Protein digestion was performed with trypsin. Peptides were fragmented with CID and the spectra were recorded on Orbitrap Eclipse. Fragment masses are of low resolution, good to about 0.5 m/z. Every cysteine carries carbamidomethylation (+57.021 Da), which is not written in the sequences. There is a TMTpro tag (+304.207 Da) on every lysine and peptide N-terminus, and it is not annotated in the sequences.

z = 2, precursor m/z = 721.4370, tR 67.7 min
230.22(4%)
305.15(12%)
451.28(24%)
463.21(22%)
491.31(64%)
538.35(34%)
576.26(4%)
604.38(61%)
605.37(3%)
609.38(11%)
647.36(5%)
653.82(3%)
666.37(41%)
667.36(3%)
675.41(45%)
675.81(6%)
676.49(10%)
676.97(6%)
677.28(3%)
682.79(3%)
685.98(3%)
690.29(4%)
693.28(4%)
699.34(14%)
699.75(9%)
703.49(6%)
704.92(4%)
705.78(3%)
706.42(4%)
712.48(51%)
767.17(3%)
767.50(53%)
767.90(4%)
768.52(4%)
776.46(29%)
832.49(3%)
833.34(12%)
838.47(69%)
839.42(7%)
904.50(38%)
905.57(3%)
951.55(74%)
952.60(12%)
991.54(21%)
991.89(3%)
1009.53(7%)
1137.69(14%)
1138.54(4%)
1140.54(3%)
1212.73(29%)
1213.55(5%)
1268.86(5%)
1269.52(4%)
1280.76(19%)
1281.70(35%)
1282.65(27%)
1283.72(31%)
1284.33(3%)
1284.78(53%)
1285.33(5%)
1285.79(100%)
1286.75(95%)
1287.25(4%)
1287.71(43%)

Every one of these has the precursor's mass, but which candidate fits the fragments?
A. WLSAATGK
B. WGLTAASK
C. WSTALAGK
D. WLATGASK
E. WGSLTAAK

Answer: D, WLATGASK. Matched b and y ions per candidate: 8 for A, 8 for B, 4 for C, 14 for D and 4 for E.

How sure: 99%
Fragment ions: 451.28 is y1; 538.35 is y2; 609.38 is y3; 666.37 is y4; 767.50 is y5; 838.47 is y6; 951.55 is y7; 491.31 is b1; 604.38 is b2; 675.41 is b3; 776.46 is b4; 833.34 is b5; 904.50 is b6; 991.54 is b7; 463.21 is a1; 647.36 is a3; 712.48 is precursor-H2O++; 605.37 is b2 isotope; 667.36 is y4 isotope; 839.42 is y6 isotope; 905.57 is b6 isotope; 952.60 is y7 isotope